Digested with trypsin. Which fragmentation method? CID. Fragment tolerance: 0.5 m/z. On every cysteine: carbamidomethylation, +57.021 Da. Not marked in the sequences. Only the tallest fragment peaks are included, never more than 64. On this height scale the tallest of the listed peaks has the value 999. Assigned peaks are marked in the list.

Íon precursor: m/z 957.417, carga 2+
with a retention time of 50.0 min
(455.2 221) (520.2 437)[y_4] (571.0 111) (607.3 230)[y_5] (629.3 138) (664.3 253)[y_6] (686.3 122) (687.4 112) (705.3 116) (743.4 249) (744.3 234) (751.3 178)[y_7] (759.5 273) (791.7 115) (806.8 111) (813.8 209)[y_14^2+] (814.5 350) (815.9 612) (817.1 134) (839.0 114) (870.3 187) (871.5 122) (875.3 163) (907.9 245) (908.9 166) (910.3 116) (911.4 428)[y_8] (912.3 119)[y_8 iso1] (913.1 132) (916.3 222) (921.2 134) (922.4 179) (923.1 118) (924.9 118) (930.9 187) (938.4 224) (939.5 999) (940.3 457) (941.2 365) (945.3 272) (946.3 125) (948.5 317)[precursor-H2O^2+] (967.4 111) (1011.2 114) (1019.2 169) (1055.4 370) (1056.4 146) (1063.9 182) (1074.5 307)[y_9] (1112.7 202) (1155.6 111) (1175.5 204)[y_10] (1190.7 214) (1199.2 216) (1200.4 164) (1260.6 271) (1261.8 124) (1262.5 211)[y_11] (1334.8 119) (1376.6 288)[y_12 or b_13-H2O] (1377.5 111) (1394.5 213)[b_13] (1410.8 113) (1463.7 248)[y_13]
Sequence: SSLYSNSTYCSGSPFTR - secure
Modified residues: only the fixed ones
Chemical formula: C81H120N22O30S
Monoisotopic mass: 1912.8261 Da
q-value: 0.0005